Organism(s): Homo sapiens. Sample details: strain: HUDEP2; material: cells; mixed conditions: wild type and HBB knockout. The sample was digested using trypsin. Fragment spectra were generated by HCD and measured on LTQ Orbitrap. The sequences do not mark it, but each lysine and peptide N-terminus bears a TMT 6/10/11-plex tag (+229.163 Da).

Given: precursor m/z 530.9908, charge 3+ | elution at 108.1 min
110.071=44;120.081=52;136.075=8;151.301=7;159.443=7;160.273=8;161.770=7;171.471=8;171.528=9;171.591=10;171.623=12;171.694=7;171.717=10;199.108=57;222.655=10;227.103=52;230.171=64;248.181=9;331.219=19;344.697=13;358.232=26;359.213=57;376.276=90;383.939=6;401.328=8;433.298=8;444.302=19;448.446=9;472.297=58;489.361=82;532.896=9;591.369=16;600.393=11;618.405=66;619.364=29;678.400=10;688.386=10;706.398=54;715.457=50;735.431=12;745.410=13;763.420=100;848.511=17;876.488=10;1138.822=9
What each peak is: immonium F 120.081, internal PE-CO 199.108, internal PE 227.103, whole tag 230.171, a1 331.219, y4++ 358.232, b1 359.213, y1 376.276, a2 444.302, b2 472.297, y2 489.361, a3 591.369, y3-H2O 600.393, y3 618.405, b3 619.364, a4 678.400, b4-H2O 688.386, b4 706.398, y4 715.457, b5-H2O 745.410, b5 763.420
Leading candidate: EIFSGLPELK (99%)
PTMs: only the fixed ones
Theoretical neutral mass: 1589.9434 Da
Precursor mass error: +4.5 ppm
Intensity explained: 78%
Source protein: tRNA (cytosine(72)-C(5))-methyltransferase NSUN6 (NSUN6, Q8TEA1)